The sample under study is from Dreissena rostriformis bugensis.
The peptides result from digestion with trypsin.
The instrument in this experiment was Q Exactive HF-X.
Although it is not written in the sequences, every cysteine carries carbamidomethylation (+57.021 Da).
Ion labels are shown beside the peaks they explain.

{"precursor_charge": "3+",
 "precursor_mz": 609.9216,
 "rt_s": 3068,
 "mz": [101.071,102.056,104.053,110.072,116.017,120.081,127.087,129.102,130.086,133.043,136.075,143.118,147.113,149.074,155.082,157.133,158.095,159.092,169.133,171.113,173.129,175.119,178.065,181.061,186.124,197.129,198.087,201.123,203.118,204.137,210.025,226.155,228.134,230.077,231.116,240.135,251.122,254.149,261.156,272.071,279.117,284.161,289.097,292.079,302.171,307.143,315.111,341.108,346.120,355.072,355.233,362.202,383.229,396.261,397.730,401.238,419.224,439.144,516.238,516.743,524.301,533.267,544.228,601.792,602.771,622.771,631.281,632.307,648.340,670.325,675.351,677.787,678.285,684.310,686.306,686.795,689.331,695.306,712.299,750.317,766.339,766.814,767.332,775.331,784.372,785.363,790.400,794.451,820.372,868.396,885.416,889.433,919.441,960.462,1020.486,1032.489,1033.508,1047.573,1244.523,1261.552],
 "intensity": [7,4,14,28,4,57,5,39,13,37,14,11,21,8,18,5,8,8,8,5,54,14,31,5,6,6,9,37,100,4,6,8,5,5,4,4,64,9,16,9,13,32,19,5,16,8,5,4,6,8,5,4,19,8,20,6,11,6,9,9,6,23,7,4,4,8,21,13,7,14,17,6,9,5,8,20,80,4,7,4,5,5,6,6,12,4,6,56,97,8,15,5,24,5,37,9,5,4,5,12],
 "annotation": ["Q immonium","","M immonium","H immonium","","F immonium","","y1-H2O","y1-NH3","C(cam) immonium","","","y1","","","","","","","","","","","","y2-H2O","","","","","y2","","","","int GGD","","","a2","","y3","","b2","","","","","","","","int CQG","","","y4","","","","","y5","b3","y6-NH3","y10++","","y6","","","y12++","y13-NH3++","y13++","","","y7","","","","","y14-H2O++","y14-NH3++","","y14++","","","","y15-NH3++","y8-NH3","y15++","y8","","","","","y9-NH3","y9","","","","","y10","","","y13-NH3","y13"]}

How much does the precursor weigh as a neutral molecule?
That works out to 1826.743 Da: (m/z − 1.00728) × 3.

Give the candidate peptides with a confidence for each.
FMCQGGDFTNHNGTGGK (0.99)
Apparently also in the isolation window: SITVMGGNTQGR, 2+, precursor 610.81. Ions: y1 at 175.119, b2 at 201.123, b3 at 302.171, b4 at 401.238, y6 at 632.307, y7 at 689.331, y8 at 820.372, y9 at 919.441, y10 at 1020.486